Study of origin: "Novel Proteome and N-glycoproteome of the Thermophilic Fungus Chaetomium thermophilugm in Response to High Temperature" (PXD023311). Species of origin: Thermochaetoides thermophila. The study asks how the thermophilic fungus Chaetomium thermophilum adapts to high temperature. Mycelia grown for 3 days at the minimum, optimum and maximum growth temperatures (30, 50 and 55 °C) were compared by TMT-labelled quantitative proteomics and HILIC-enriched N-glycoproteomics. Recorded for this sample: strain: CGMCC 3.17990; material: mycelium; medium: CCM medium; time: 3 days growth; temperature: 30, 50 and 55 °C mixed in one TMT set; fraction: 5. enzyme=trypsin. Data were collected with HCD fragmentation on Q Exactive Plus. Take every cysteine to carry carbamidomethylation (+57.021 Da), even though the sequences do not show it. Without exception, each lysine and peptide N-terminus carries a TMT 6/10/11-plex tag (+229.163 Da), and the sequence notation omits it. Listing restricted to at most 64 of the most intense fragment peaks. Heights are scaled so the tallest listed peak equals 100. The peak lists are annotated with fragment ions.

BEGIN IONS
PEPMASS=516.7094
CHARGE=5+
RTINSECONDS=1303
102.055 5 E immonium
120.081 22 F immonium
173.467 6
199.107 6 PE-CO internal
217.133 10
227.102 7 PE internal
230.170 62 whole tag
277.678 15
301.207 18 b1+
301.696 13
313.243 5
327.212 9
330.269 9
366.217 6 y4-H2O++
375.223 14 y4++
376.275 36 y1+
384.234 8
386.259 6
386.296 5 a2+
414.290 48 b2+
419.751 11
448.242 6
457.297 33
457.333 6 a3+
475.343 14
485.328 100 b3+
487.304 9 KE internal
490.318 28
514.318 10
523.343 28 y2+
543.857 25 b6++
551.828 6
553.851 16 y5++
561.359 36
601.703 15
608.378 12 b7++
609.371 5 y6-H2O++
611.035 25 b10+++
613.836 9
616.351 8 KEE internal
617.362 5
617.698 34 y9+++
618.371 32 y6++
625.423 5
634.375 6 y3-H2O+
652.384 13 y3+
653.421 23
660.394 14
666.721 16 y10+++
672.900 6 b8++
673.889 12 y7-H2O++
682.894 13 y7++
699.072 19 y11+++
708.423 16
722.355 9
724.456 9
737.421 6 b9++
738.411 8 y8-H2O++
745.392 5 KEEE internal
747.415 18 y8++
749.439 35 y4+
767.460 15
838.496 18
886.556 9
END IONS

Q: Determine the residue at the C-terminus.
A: It is lysine (K).

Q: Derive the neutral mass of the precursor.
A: From (m/z − 1.00728) × 5 we get 2578.511 Da.

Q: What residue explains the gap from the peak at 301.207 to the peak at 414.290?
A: The distance between the peaks is 113.083, which fits the residue mass of leucine or isoleucine (L/I), 113.084.

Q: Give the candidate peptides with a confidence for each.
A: ALAPFKEEEKPEFK
Probability correct: 99%
Could also be: -
Probably mixed in: VAGPVNAFANK (3+, m/z 515.98): b3+ 457.30, y2+ 490.32, b5+ 653.42, y4+ 708.42, b6+ 767.46, b7+ 838.50